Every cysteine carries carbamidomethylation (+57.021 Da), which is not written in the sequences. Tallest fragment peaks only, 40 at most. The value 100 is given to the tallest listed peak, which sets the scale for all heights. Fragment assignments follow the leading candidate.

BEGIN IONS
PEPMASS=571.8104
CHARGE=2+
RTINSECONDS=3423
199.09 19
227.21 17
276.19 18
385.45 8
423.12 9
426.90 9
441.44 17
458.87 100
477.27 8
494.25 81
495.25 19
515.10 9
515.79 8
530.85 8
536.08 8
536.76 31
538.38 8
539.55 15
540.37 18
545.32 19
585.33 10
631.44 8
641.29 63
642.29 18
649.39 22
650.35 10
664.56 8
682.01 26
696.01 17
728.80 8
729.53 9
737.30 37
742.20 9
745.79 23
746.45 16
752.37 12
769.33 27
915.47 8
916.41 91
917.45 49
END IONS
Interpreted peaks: 494.25 y4, 641.29 y5 +M(+15.99), 769.33 y6 +Q, 385.45 y6^2+, 916.41 y7 +F, 458.87 y7^2+, 227.21 b2 +LI, 649.39 b5 +FQM(+15.99), 746.45 b6 +P, 477.27 y4-NH3, 752.37 y6-NH3, 631.44 b5-H2O, 199.09 a2, 495.25 y4 isotope, 642.29 y5 isotope, 650.35 b5 isotope, 917.45 y7 isotope
Putative peptide: LIFQM(+15.99)PQNK(+8.01) (firm, 99%)
Elemental formula: C45[13C]6H83N11[15N]2O14S | Error: +1.5 ppm | Cleavages seen: 5 of 8 | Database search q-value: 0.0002 | Observed mass: 1141.606 Da | Residues whose order the peaks leave open: Q7-K9

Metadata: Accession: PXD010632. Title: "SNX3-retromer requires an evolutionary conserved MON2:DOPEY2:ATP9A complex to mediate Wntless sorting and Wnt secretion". In terms of species, the sample is from Homo sapiens. Recorded for this sample: strain: RPE-1; material: cell lysate; extract: GFP nanotrap immunoprecipitation; silac channels: GFP (light), GFP-SNX3 (medium), GFP-SNX12 (heavy). Peptides were generated by digestion with trypsin. Fragmentation: CID; instrument: LTQ Orbitrap Velos. Fragment masses are of low resolution, good to about 0.5 m/z.